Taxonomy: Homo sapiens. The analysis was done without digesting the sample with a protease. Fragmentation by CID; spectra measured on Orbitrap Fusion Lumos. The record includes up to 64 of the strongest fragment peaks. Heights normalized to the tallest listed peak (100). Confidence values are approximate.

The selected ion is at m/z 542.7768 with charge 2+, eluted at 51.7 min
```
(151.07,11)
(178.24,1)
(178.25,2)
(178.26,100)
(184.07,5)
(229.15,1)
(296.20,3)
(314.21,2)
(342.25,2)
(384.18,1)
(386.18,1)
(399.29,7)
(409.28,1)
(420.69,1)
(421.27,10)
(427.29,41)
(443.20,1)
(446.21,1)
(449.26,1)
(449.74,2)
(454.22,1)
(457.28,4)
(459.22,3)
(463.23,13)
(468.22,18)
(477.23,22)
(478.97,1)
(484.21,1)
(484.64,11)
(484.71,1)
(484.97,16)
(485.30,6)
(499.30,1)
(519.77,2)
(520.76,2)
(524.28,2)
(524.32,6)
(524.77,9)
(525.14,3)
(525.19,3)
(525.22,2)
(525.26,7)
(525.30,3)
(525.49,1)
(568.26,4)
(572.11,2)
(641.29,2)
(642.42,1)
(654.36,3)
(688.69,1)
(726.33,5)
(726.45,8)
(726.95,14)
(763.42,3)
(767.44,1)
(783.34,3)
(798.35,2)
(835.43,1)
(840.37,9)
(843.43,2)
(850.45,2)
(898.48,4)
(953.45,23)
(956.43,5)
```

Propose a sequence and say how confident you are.
GEMLHGTGGLL - confident

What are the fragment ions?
{"953.45": "b10", "477.23": "b10²⁺", "468.22": "b10-H2O²⁺", "840.37": "b9", "726.33": "b7", "898.48": "y9", "568.26": "b5", "654.36": "y7", "783.34": "b8", "449.74": "y9²⁺", "767.44": "y8", "420.69": "b9²⁺"}

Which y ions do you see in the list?
y7, y8 and y9.

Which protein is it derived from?
Folate receptor beta (FOLR2, P14207), residues 232 to 242.